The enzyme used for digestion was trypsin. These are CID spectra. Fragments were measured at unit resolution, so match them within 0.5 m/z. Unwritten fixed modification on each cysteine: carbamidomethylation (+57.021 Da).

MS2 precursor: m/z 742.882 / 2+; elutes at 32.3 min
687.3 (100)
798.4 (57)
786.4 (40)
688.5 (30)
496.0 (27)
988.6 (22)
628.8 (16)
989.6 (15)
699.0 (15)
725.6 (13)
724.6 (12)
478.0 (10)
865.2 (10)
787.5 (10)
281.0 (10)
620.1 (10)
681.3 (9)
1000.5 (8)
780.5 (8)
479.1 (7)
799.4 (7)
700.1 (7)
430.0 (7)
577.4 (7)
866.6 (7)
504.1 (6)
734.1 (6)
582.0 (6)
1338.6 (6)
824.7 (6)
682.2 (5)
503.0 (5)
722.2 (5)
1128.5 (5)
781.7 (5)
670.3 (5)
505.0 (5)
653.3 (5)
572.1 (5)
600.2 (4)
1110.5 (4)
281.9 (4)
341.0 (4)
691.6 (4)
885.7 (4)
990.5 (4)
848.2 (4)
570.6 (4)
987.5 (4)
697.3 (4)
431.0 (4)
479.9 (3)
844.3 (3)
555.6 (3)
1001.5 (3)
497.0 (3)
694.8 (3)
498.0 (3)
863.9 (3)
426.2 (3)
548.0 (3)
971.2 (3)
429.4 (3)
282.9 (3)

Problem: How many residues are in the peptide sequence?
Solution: The peptide has 13 residues.

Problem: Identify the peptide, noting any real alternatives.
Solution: VEQQDVVPSEQVK
Confidence in the match: 99%
Next best: n/a

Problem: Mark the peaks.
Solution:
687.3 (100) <y6>
798.4 (57) <b7>
786.4 (40) <y7>
688.5 (30) <y6 isotope>
496.0 (27) <none>
988.6 (22) <none>
628.8 (16) <y11^2+>
989.6 (15) <none>
699.0 (15) <none>
725.6 (13) <none>
724.6 (12) <none>
478.0 (10) <none>
865.2 (10) <none>
787.5 (10) <y7 isotope>
281.0 (10) <none>
620.1 (10) <none>
681.3 (9) <b6-H2O>
1000.5 (8) <y9>
780.5 (8) <none>
479.1 (7) <none>
799.4 (7) <b7 isotope>
700.1 (7) <none>
430.0 (7) <none>
577.4 (7) <none>
866.6 (7) <none>
504.1 (6) <none>
734.1 (6) <none>
582.0 (6) <none>
1338.6 (6) <b12>
824.7 (6) <none>
682.2 (5) <none>
503.0 (5) <none>
722.2 (5) <none>
1128.5 (5) <y10>
781.7 (5) <none>
670.3 (5) <y6-NH3>
505.0 (5) <none>
653.3 (5) <none>
572.1 (5) <none>
600.2 (4) <b5>
1110.5 (4) <y10-H2O>
281.9 (4) <none>
341.0 (4) <none>
691.6 (4) <none>
885.7 (4) <none>
990.5 (4) <none>
848.2 (4) <none>
570.6 (4) <none>
987.5 (4) <none>
697.3 (4) <none>
431.0 (4) <none>
479.9 (3) <none>
844.3 (3) <none>
555.6 (3) <none>
1001.5 (3) <y9 isotope>
497.0 (3) <none>
694.8 (3) <none>
498.0 (3) <none>
863.9 (3) <none>
426.2 (3) <none>
548.0 (3) <none>
971.2 (3) <none>
429.4 (3) <none>
282.9 (3) <none>

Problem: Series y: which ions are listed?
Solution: y6, y7, y9, y10 and y11.

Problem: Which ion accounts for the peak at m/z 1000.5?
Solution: The annotation at m/z 1000.5 is y9, which stands for the last 9 residues (DVVPSEQVK), charge 1+.

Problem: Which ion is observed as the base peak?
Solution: The ion y6 accounts for m/z 687.3: the last 6 residues (PSEQVK), charge 1+.

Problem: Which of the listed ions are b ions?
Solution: b5, b7 and b12.